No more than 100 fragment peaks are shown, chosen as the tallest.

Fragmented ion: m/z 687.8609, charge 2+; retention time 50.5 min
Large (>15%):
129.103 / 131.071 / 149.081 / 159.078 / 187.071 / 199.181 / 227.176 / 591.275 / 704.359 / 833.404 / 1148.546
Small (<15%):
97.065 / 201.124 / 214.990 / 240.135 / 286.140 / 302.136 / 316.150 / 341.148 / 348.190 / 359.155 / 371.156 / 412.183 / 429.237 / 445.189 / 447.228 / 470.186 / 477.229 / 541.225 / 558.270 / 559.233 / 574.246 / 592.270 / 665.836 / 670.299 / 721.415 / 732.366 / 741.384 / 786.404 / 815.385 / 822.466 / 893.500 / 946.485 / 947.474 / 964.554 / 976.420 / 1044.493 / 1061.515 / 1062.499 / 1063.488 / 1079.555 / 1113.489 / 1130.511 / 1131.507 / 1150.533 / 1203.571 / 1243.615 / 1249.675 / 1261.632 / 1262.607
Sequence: ILSDIELNENSK (confidence 99%)
Modified residues: none
Mass error: +2.5 ppm
Bonds covered: 9 of 11
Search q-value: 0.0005
Precursor neutral mass: 1373.707 Da
Order not fixed by the main ion series: N10-K12
Ions assigned: 348.19: y3 +NSK, 477.23: y4 +E, 591.28: y5 +N, 704.36: y6 +L, 833.40: y7 +E, 946.49: y8 +I, 1061.52: y9 +D, 1148.55: y10 +S, 1261.63: y11 +L, 227.18: b2 +IL, 429.24: b4 +SD, 129.10: y1-H2O, 574.25: y5-NH3, 815.39: y7-H2O, 1044.49: y9-NH3, 1243.62: y11-H2O, 199.18: a2, 201.12: int LS, 316.15: int LSD

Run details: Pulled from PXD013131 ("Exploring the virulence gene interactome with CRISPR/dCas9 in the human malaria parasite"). Biological source: Plasmodium falciparum 3D7. Experimental condition: strain: 3D7. Digestion was done with trypsin. Fragmentation by HCD; spectra measured on Q Exactive HF-X.